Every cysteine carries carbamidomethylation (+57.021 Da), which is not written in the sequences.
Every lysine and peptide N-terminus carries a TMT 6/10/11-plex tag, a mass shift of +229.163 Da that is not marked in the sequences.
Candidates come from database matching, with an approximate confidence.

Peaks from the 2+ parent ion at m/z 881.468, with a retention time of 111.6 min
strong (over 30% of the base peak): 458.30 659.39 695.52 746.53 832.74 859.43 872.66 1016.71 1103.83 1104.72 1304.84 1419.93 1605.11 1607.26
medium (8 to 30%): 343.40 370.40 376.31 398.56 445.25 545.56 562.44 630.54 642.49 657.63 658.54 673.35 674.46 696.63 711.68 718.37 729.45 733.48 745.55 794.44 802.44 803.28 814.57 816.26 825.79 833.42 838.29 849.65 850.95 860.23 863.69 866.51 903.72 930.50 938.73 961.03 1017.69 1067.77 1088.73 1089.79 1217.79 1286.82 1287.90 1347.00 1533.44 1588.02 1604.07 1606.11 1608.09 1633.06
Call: LDSLSSAISPSWNR (confidence 99%)
Formula: C74[13C]4H125N20[15N]O25
Theoretical neutral mass: 1760.9260 Da
Share of listed intensity explained: 59%
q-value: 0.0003
Protein: Unconventional myosin-XVIIIa (Myo18a, A0A4Y5WWJ7)
Species: Mus musculus
Precursor neutral mass: 1760.921 Da
Stretches of unproven order: W12-N13
Ion assignments: [(562.44, "y4"), (659.39, "y5"), (746.53, "y6"), (859.43, "y7"), (930.50, "y8"), (1104.72, "y10"), (1217.79, "y11"), (1304.84, "y12"), (1419.93, "y13"), (343.40, "b1"), (458.30, "b2"), (545.56, "b3"), (658.54, "b4"), (745.55, "b5"), (832.74, "b6"), (903.72, "b7"), (1016.71, "b8"), (1103.83, "b9"), (1287.90, "b11"), (1588.02, "b13"), (642.49, "y5-NH3"), (729.45, "y6-NH3"), (1286.82, "y12-H2O"), (814.57, "b6-H2O"), (630.54, "a4"), (872.66, "precursor-H2O 2+"), (860.23, "y7 isotope")]

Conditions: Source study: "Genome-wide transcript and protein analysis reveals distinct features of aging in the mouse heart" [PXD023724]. Sample origin: Mus musculus. Recorded for this sample: strain: Diversity Outbred; material: heart; mixed in run: 10 mice of ages 6, 12 and 18 months, both sexes. Peptides were generated by digestion with trypsin. Which instrument and fragmentation? Orbitrap Fusion and CID. Fragment masses are of low resolution, good to about 0.5 m/z.